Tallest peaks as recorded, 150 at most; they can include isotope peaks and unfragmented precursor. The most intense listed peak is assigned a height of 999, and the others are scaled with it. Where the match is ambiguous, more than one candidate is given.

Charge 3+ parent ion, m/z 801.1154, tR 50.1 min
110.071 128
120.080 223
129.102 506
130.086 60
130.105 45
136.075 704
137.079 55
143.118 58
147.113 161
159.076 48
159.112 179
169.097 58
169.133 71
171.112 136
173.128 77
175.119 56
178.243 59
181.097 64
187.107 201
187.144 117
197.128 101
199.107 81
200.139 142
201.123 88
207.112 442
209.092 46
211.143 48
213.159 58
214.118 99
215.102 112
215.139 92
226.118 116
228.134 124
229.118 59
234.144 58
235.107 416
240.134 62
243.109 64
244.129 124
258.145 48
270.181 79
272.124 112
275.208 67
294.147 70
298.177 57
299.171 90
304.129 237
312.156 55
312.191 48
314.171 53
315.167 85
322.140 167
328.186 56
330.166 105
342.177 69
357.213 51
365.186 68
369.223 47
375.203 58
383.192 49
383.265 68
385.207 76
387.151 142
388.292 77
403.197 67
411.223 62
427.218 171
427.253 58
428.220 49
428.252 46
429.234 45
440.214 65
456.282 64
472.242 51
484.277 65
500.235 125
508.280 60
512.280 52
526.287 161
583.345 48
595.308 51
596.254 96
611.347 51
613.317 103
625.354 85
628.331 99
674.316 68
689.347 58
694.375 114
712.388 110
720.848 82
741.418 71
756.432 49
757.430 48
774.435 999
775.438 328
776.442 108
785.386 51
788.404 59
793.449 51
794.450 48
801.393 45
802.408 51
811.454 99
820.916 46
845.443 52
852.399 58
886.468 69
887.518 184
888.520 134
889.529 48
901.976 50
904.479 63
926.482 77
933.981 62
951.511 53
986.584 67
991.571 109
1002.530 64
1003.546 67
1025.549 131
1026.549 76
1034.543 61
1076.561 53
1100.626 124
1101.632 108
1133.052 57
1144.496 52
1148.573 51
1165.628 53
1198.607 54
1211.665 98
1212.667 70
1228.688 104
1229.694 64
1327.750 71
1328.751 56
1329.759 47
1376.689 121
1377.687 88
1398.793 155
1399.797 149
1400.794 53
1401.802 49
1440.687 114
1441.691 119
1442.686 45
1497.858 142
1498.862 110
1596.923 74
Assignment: YASVGDVIVVAVQNVIPSSDIKK
Certainty: 99%
PTMs: none | Chemical formula: C108H181N27O34 | Backbone bonds with an ion: 14 of 22 | Protein: Large ribosomal subunit protein uL14 (rplN, A0A0H5B628) | Taxon: Prevotella intermedia | Observed mass: 2400.324 Da
Matched peaks: y1 (147.113), y2 (275.208), y3 (388.292), y7 (774.435), y8 (887.518), y9 (986.584), y10 (1100.626), y11 (1228.688), y12 (1327.750), y13 (1398.793), y14 (1497.858), y15 (1596.923), b2 (235.107), b3 (322.140), b9 (904.479), b10 (1003.546), y1-H2O (129.102), y1-NH3 (130.086), y7-H2O (756.432), y11-NH3 (1211.665), b3-H2O (304.129), b4-H2O (403.197), b7-H2O (674.316), b9-H2O (886.468), a2 (207.112), a3 (294.147), internal-ASV-H2O (240.134), internal-ASV (258.145), internal-VVA (270.181), internal-VGD (272.124), internal-IPS (298.177), internal-AVQ (299.171), internal-DVI (328.186), internal-VQN (342.177), internal-DIK (357.213), internal-IVVA (383.265), internal-GDVI (385.207), internal-PSSD (387.151), internal-DVIV (427.253), internal-PSSDI (500.235), imm(Y) (136.075), y1-H2O M+1 (130.105), imm(Y) M+1 (137.079), y7-H2O M+1 (757.430), y7 M+1 (775.438), y7 M+2 (776.442), y8 M+1 (888.520), y8 M+2 (889.529), y10 M+1 (1101.632), y11-NH3 M+1 (1212.667), y11 M+1 (1229.694), y12 M+1 (1328.751), y12 M+2 (1329.759), y13 M+1 (1399.797), y13 M+2 (1400.794), y13 M+3 (1401.802), y14 M+1 (1498.862)
Likely interfering peptide: DKAEAIIGHFGLGFYSAFM(ox)VSK (3+), giving y2 (234.144), b2 (244.129), b3 (315.167), b6 (628.331), b7 (741.418), y7 (785.386)

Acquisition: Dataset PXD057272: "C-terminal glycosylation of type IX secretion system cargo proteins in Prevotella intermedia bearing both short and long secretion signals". Sample from Prevotella intermedia ATCC 25611 = DSM 20706. Sample conditions: strain: ATCC 25611; medium: brain-heart infusion and tryptic soy broth with hemin, vitamin K and cysteine; time: 24 h growth. The proteins were cleaved with trypsin. Analysis was carried out on Orbitrap Fusion Lumos.